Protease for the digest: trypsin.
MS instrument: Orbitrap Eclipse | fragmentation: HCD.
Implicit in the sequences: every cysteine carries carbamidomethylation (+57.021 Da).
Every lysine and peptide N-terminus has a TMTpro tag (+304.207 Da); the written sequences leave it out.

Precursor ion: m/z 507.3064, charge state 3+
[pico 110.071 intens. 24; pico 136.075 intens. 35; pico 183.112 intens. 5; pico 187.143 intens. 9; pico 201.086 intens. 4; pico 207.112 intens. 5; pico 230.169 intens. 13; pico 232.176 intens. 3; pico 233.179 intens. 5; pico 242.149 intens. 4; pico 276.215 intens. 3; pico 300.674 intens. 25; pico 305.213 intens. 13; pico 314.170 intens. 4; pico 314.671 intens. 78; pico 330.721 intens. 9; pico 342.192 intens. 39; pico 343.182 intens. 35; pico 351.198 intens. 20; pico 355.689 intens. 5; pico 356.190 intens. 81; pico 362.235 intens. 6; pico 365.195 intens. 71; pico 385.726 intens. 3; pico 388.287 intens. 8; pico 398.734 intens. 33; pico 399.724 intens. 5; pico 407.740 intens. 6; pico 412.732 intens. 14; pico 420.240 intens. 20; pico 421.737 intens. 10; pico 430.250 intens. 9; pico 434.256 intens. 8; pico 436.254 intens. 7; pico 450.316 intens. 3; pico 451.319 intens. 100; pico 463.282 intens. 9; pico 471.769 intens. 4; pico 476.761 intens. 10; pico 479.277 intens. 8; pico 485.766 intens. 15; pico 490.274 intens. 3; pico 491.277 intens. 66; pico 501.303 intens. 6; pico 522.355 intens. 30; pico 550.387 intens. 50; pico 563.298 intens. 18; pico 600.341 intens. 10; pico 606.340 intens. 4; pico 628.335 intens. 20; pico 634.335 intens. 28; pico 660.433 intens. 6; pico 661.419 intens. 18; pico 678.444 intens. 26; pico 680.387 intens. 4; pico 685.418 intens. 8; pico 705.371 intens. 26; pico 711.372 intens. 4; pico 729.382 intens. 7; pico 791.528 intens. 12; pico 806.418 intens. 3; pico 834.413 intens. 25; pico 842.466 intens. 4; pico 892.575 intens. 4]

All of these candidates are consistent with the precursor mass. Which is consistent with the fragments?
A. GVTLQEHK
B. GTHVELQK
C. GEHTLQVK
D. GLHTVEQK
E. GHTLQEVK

C, sequence GEHTLQVK. b and y ion matches: 2 for A, 5 for B, 14 for C, 2 for D and 6 for E.

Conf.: 99%
Fragment ions: 451.319 -> y1, 550.387 -> y2, 678.444 -> y3, 791.528 -> y4, 892.575 -> y5, 362.235 -> b1, 491.277 -> b2, 628.335 -> b3, 314.671 -> b3++, 729.382 -> b4, 365.195 -> b4++, 842.466 -> b5, 421.737 -> b5++, 485.766 -> b6++, 660.433 -> y3-H2O, 661.419 -> y3-NH3, 711.372 -> b4-H2O, 356.190 -> b4-H2O++, 412.732 -> b5-H2O++, 476.761 -> b6-H2O++, 463.282 -> a2, 600.341 -> a3, 501.303 -> precursor-H2O+++, 242.149 -> internal-LQ, 110.071 -> imm(H), 305.213 -> cleaved tag